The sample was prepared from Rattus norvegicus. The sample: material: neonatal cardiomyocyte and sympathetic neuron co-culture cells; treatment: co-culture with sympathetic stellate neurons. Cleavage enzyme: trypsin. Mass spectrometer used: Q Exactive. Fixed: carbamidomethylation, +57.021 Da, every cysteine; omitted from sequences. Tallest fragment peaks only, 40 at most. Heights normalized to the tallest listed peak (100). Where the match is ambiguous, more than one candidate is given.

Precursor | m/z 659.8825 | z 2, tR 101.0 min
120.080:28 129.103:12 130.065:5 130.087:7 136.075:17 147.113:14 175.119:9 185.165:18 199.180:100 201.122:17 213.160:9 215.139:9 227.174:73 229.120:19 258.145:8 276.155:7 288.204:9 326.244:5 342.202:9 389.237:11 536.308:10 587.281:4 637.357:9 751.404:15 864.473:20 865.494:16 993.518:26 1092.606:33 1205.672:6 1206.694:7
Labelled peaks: 147.11 [y1], 276.16 [y2], 389.24 [y3], 536.31 [y4], 637.36 [y5], 751.40 [y6], 864.47 [y7], 993.52 [y8], 1092.61 [y9], 1205.67 [y10], 227.17 [b2], 326.24 [b3], 129.10 [y1-H2O], 130.09 [y1-NH3], 258.15 [y2-H2O], 199.18 [a2], 185.17 [internal LV-CO], 201.12 [internal VE-CO], 213.16 [internal LV], 229.12 [internal VE], 342.20 [internal LVE], 120.08 [imm(F)]
Hits:
  ILVELNTFLEK (99%)
Modifications: none
Formula: C62H103N13O18
Theoretical neutral mass: 1317.7544 Da
Error: -3.0 ppm
Intensity explained: 86%
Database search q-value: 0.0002
Precursor neutral mass: 1317.750 Da